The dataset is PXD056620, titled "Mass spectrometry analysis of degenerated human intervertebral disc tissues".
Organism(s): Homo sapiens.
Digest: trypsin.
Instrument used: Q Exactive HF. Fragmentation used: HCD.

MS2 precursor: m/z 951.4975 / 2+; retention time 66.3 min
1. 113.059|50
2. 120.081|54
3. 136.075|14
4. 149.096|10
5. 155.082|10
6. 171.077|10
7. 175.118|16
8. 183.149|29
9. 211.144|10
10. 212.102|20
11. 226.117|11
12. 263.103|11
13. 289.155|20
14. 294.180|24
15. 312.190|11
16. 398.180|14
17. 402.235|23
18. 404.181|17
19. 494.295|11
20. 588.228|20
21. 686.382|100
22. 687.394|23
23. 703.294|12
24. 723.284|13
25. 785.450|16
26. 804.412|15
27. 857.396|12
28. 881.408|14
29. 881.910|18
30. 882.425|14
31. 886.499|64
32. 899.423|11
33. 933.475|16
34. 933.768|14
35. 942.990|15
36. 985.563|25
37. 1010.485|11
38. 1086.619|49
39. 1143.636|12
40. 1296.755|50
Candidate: [+27.9949]-LFDSDPITVTVPVEVSR
Chance of being right: 85%
Not ruled out: none in contention
PTMs: formylation on the N-terminus; Molecular formula: C85H136N20O29; Mass error: +1.2 ppm; Protein: Clusterin (CLU, P10909); Residues: 409-425; Organism: Homo sapiens; Order taken from the database: L1-F2, S4-D5, P12-S16
Labelled peaks:
120.081	imm. F
175.118	y1
183.149	internal PI-CO
211.144	internal PI
263.103	internal FD
289.155	b2
294.180	internal PIT-H2O
312.190	internal PIT
404.181	b3
588.228	b5-H2O
686.382	y6
703.294	b6
785.450	y7
886.499	y8
899.423	b8-H2O
942.990	precursor-NH3²⁺
985.563	y9
1086.619	y10
1296.755	y12